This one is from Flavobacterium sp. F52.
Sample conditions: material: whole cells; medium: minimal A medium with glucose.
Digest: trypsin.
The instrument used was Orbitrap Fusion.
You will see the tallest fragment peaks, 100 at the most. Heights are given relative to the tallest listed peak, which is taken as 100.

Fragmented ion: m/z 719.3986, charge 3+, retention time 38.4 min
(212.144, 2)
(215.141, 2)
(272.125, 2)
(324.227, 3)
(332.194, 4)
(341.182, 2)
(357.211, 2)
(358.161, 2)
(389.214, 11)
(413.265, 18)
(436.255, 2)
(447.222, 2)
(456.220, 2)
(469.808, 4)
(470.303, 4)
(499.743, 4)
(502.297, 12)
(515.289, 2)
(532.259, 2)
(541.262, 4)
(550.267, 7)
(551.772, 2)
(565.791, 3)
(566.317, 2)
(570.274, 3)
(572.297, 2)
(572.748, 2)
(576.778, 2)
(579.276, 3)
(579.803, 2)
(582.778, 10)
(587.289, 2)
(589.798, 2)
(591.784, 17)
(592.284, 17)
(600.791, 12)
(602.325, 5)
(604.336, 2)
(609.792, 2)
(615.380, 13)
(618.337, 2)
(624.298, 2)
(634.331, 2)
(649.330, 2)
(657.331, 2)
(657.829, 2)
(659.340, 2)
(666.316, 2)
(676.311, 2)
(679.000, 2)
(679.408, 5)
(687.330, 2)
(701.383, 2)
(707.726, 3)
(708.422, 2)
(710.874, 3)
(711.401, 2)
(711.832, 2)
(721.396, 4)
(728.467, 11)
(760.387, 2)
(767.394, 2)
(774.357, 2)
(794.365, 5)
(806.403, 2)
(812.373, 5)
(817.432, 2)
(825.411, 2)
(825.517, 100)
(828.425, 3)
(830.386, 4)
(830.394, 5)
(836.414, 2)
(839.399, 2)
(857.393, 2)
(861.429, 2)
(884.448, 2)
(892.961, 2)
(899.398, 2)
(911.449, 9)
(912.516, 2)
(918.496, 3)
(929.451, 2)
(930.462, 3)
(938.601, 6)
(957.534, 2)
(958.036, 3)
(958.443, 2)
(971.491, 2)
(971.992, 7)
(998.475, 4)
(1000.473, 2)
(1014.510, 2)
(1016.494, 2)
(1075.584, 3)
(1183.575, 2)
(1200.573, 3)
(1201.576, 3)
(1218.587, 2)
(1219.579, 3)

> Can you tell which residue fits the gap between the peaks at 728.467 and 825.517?
Between the peaks lies a gap of 97.050, matching proline (P), for which the residue mass is 97.053.

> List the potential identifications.
EIDGGKETVSTTLPLIIGGQK
Estimated confidence: 99%

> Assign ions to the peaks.
215.141 is a2 | 324.227 is internal LPL | 332.194 is y3 | 358.161 is b3 | 389.214 is y4 | 413.265 is y8++ | 456.220 is b9-H2O++ | 469.808 is y9++ | 499.743 is b10-H2O++ | 502.297 is y5 | 550.267 is b11-H2O++ | 600.791 is b12-H2O++ | 609.792 is b12++ | 615.380 is y6 | 657.331 is b13-H2O++ | 657.829 is b13-NH3++ | 728.467 is y7 | 812.373 is b8-H2O | 825.517 is y8 | 830.386 is b8 | 911.449 is b9-H2O | 929.451 is b9 | 938.601 is y9 | 957.534 is y19++ | 958.036 is y19++ iso1 | 998.475 is b10-H2O | 1016.494 is b10 | 1200.573 is b12-H2O | 1201.576 is b12-NH3 | 1218.587 is b12

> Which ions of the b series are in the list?
b3, b8, b9, b10 and b12.

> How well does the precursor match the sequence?
+0.2 ppm, based on a calculated m/z of 719.3985.